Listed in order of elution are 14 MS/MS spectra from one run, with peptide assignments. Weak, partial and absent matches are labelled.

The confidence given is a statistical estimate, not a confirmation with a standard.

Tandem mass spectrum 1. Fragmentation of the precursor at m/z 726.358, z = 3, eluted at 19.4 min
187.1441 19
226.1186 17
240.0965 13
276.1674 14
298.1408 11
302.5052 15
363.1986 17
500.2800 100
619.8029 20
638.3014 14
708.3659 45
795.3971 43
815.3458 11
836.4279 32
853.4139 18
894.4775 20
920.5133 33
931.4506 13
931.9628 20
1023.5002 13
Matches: {"LSDPPQSQSQQQQPQPQQK": "60%"}
Fragment annotation:
- int. PQ, 226.1186
- b3-H2O, 298.1408
- y6^2, 363.1986
- y4, 500.2800
- y6-NH3, 708.3659
- y7-NH3, 836.4279
- b8, 853.4139
- y16^2, 931.4506
- y18-H2O^2, 1023.5002

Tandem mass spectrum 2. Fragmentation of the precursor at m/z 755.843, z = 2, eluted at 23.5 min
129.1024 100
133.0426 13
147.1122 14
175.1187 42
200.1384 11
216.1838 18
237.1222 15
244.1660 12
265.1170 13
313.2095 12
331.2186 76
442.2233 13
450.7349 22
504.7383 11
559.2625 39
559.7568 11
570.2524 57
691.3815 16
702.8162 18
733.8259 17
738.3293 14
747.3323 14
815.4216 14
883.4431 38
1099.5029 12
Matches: not identified

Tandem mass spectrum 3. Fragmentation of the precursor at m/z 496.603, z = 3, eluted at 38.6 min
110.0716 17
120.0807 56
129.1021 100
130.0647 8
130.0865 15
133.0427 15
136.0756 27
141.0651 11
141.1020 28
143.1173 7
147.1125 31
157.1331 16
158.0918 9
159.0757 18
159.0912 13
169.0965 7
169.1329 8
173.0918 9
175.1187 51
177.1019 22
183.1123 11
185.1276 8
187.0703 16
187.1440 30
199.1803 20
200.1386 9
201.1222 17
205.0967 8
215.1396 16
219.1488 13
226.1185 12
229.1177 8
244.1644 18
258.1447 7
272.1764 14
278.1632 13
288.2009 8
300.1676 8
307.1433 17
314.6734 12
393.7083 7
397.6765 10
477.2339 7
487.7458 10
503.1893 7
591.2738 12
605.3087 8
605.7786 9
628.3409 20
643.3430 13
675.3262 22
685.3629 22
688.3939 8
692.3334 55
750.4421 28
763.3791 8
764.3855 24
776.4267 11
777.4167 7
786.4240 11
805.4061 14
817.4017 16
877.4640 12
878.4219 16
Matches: {"KLGALLGC(cam)PTDNTK": "60%"}
Fragment annotation:
- y1-H2O, 129.1021
- y1-NH3, 130.0865
- immonium C(cam), 133.0427
- b3-H2O^2, 141.1020
- y1, 147.1125
- y3-NH3^2, 173.0918
- y4, 477.2339
- y6, 675.3262

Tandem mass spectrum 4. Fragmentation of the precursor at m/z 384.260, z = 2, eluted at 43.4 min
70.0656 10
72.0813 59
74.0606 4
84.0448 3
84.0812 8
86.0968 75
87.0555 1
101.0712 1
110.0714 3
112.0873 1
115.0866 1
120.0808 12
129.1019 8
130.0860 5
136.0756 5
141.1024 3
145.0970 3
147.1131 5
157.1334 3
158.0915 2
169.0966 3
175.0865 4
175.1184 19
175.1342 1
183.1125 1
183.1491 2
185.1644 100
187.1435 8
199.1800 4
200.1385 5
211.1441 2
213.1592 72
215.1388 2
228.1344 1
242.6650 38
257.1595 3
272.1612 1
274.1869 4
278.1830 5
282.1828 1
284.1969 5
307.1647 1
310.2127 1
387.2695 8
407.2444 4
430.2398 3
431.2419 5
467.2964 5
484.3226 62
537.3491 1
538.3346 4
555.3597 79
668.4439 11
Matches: {"VLAPLVR": "95%"}
Mods: none
Monoisotopic mass: 766.5065 Da
Bonds covered: 6 of 6
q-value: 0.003
Species: Nasonia vitripennis
Fragment annotation:
- immonium P, 70.0656
- immonium V, 72.0813
- immonium L/I, 86.0968
- immonium R-NH3, 112.0873
- int. AP-CO, 141.1024
- y1-NH3, 158.0915
- int. AP, 169.0966
- y1, 175.1184
- int. PL-CO, 183.1491
- a2, 185.1644
- int. PL, 211.1441
- b2, 213.1592
- y4^2, 242.6650
- y2-NH3, 257.1595
- y2, 274.1869
- y5^2, 278.1830
- int. LAP, 282.1828
- b3, 284.1969
- int. PLV, 310.2127
- y3, 387.2695
- y4-NH3, 467.2964
- y4, 484.3226
- y5-NH3, 538.3346
- y5, 555.3597
- y6, 668.4439

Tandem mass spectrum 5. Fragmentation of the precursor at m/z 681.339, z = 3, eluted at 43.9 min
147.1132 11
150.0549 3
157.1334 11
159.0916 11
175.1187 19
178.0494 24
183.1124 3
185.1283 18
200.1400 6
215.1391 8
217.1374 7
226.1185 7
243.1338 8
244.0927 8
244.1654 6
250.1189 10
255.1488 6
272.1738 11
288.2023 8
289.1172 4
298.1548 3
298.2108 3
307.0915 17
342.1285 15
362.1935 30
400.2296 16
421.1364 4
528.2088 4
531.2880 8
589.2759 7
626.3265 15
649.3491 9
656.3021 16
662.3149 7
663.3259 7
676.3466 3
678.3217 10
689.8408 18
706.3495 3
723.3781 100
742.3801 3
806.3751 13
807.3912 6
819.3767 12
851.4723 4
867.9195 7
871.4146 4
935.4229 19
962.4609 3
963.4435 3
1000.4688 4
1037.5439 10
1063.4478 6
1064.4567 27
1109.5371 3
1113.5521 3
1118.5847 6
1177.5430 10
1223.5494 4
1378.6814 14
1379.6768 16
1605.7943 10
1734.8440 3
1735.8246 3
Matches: unassigned

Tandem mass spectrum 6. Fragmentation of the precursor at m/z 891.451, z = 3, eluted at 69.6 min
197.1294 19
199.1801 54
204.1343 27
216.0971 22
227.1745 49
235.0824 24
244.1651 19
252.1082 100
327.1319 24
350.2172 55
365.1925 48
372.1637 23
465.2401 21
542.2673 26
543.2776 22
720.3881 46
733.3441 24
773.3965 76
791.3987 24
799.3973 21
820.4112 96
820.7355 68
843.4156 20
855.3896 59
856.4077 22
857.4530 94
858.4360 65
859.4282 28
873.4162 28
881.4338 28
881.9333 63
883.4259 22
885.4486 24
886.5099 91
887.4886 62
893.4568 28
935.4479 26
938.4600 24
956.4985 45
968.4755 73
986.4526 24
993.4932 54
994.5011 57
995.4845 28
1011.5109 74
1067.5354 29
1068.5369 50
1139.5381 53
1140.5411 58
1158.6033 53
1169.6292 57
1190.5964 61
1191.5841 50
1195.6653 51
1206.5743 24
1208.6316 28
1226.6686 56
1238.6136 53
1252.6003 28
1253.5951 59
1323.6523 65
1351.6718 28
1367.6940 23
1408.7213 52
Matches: unassigned

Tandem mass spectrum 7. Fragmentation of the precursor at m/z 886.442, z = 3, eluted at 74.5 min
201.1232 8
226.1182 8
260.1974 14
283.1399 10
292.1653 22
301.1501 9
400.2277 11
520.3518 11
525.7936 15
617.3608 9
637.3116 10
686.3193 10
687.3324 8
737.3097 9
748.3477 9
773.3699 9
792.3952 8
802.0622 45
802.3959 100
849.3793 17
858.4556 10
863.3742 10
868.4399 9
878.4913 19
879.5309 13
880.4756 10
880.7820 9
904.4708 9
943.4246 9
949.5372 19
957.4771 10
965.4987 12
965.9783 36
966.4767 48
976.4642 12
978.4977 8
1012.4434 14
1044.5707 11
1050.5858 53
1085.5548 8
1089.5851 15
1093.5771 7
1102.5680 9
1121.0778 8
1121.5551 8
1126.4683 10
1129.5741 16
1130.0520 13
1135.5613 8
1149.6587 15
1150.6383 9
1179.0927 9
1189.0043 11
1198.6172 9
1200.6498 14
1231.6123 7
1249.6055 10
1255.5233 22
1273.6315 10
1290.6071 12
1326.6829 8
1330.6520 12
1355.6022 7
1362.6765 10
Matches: {"DGKVDTITLNHTLNEQQIEWFR": "70%"}
Fragment annotation:
- b3-H2O, 283.1399
- b3, 301.1501
- y4, 637.3116
- y12-NH3^2, 792.3952
- p-NH3^3, 880.7820
- y18^2, 1129.5741
- y8, 1135.5613
- y19^2, 1179.0927
- y9, 1249.6055
- y10, 1362.6765

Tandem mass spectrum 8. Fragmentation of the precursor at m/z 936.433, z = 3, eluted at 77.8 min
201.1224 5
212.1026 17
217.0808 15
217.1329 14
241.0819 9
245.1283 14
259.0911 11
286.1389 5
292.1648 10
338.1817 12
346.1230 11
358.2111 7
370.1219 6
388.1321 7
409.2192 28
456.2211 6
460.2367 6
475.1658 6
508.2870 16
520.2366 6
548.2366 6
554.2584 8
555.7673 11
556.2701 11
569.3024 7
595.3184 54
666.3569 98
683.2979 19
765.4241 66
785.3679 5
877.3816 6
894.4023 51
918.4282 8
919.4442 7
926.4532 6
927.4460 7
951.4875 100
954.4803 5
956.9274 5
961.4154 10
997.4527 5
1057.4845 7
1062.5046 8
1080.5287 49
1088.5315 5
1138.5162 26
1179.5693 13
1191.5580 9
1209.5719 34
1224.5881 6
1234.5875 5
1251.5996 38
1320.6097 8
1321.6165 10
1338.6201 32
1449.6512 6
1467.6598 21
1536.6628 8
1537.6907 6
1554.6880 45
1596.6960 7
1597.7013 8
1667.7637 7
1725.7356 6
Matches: unknown

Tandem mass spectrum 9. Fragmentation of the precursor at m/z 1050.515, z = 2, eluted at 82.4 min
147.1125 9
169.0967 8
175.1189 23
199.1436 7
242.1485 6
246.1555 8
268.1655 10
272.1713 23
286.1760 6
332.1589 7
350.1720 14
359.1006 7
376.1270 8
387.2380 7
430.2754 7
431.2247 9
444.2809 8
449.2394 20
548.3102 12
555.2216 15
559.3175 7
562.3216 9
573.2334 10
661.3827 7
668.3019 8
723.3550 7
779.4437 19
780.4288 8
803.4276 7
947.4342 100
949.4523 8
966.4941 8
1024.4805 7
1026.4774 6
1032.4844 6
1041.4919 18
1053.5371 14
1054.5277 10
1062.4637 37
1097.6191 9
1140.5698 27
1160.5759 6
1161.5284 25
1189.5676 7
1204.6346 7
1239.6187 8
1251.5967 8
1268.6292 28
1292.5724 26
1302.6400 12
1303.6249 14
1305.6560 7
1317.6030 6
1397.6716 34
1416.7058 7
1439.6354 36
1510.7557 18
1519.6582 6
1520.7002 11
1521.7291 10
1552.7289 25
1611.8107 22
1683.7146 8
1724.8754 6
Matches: {"QSC(cam)LTLEQSSYMLEAIAR": "90%"}
Mods: carbamidomethylation on C3
Monoisotopic mass: 2099.0027 Da
Bonds covered: 11 of 17
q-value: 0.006
Species: Nasonia vitripennis
Fragment annotation:
- y1, 175.1189
- y2, 246.1555
- b3-NH3, 359.1006
- b3, 376.1270
- y4, 430.2754
- y5, 559.3175
- b5-NH3, 573.2334
- p-H2O^2, 1041.4919
- y9, 1053.5371
- y10, 1140.5698
- y11-NH3, 1251.5967
- y11, 1268.6292
- y12, 1397.6716
- y13, 1510.7557
- y14, 1611.8107
- y15, 1724.8754
Further peaks fit a co-eluting peptide: VVSYVIFMVDPQSC(cam)TAQR, 2+, precursor 1050.52. Ions: b2 199.1436, b3 286.1760, b4 449.2394, b5 548.3102, y8 947.4342, y9 1062.4637, y10 1161.5284, y11 1292.5724, y12 1439.6354, y13 1552.7289

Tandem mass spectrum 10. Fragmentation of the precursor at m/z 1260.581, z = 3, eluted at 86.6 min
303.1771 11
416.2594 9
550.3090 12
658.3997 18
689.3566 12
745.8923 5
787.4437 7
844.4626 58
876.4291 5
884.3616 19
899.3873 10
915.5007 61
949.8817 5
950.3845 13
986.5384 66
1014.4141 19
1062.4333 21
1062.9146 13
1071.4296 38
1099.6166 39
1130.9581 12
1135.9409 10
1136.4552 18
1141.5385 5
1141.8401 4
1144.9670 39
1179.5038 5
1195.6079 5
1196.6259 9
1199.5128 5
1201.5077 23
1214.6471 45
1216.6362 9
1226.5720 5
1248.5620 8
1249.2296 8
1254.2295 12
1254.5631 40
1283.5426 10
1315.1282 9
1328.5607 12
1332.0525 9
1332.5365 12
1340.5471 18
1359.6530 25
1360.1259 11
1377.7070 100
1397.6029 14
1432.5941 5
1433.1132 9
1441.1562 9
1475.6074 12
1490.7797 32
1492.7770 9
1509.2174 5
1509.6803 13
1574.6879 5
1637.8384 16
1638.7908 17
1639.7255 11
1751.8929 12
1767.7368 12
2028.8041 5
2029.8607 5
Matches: none found

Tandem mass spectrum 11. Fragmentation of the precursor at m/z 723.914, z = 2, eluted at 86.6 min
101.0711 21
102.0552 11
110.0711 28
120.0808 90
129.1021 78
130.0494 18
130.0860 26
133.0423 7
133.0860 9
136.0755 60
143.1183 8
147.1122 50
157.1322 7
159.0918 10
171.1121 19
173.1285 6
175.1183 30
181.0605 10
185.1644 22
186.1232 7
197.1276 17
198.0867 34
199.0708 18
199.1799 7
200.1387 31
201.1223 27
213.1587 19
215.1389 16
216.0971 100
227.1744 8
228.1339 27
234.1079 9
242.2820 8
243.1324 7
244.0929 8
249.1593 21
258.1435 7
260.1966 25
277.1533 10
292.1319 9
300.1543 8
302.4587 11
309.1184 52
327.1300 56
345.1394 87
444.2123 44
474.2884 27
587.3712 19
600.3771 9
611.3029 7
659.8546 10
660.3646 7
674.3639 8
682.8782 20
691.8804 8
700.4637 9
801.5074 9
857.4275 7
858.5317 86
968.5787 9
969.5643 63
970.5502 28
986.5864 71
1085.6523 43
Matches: unknown

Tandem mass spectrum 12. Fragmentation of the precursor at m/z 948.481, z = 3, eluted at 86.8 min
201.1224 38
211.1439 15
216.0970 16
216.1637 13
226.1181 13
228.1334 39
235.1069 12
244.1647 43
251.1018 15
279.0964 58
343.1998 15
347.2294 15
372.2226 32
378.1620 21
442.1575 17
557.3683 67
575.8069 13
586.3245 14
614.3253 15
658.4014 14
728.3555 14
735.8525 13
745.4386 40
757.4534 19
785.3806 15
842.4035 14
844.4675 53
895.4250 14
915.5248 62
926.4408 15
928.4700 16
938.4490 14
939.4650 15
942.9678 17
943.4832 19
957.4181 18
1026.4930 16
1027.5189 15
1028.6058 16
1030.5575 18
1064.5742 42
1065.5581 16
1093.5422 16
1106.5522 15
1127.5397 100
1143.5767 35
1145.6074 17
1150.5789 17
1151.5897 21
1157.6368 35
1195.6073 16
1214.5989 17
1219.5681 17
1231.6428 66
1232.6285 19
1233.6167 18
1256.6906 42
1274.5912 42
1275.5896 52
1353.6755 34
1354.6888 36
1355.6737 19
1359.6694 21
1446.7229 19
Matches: {"WSLNLPSIDWNASQSNGDLSTPLSIK": "90%"}
Mods: none
Monoisotopic mass: 2842.4137 Da
Bonds covered: 8 of 25
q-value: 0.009
Species: Nasonia vitripennis
Fragment annotation:
- y3, 347.2294
- y5, 557.3683
- b5, 614.3253
- y6, 658.4014
- y7, 745.4386
- y10, 1030.5575
- y21-H2O^2, 1106.5522
- y12-NH3, 1214.5989
- y12, 1231.6428
- y14, 1446.7229

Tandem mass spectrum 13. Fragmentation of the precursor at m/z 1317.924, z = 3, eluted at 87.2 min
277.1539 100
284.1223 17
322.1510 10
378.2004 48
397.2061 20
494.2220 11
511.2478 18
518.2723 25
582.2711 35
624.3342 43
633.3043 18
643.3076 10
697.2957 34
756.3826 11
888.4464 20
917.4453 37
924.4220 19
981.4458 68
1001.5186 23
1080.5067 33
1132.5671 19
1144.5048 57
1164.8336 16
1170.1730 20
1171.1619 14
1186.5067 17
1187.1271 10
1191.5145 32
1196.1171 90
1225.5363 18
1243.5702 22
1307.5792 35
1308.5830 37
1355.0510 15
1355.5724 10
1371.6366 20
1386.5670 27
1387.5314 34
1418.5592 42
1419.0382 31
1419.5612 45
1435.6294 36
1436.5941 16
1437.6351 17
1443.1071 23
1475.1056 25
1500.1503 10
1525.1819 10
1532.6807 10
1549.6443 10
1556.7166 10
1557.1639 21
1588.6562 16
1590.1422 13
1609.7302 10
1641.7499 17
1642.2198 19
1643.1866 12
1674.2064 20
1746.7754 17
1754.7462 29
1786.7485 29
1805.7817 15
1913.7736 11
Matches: unknown

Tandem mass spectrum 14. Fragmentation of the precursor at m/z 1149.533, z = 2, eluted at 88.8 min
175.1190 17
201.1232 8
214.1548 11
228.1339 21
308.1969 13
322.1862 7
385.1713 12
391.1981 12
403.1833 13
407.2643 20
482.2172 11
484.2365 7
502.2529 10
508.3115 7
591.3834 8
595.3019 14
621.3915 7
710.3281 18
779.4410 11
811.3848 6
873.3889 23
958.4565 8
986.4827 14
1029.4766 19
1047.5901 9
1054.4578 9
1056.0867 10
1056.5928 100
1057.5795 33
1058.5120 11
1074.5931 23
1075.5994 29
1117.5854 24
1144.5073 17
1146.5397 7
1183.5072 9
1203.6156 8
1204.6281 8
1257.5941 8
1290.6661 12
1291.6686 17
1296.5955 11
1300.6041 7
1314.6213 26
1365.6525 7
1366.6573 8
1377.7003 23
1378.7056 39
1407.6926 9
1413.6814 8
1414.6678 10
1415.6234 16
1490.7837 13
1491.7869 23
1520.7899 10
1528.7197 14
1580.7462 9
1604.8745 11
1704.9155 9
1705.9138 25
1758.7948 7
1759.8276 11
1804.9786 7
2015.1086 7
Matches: unknown

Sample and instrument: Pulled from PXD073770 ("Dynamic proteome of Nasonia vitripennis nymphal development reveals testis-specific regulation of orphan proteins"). Sample from Nasonia vitripennis. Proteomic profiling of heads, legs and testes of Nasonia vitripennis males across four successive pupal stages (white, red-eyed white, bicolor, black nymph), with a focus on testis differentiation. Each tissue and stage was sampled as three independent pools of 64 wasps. Protease: trypsin. The experiment used Q Exactive HF as its mass spectrometer.